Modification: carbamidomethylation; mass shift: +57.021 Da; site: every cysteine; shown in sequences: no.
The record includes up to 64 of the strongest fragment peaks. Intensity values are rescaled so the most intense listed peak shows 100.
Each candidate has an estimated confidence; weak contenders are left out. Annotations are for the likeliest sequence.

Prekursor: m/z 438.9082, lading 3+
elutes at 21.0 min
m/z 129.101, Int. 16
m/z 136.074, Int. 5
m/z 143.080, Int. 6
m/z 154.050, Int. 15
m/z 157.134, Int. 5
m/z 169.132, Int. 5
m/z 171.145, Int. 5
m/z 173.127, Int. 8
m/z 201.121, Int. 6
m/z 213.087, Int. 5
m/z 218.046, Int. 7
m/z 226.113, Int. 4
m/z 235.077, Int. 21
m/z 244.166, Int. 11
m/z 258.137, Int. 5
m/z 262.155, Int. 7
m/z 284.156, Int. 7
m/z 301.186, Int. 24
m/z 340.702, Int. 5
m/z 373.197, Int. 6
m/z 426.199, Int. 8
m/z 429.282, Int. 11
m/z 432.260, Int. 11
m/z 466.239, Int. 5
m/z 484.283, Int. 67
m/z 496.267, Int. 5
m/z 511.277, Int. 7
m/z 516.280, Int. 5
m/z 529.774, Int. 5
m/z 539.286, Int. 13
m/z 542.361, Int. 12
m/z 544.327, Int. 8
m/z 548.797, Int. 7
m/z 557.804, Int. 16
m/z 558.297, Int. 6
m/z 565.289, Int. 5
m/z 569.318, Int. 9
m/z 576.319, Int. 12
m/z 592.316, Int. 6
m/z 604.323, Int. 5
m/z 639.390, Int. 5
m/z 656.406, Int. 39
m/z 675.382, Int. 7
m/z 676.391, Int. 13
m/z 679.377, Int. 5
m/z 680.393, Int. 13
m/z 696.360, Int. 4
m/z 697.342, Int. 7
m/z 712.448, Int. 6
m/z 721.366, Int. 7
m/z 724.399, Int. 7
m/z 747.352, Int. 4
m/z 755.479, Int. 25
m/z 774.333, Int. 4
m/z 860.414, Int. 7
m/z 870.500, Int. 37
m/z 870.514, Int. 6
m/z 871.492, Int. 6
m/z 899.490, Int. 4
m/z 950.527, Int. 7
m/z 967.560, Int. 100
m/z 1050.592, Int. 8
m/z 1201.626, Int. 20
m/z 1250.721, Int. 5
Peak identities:
  244.166 y2
  301.186 y3
  429.282 y4
  542.361 y5
  656.406 y6
  755.479 y7
  870.500 y8
  967.560 y9
  484.283 y9^2
  557.804 y10^2
  1201.626 y11
  201.121 b2
  129.101 y1-H2O
  284.156 y3-NH3
  639.390 y6-NH3
  950.527 y9-NH3
  1050.592 y10-CH4SO
  548.797 y10-H2O^2
  592.316 y11-H2O^2
  173.127 a2
  213.087 PD internal
  426.199 PDVN internal
  539.286 PDVNL internal
Best hit: ISM[+15.9949]PDVNLKGPK
Match probability: 0.50
Also possible: ISM[+15.9949]PDVNIKGPK (confidence 0.50)
Neutral mass: 1313.703 Da

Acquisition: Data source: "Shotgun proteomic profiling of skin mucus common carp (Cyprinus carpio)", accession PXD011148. Sample source (organism): Cyprinus carpio. The proteins had been digested by trypsin. Instrument for these spectra: TripleTOF 5600.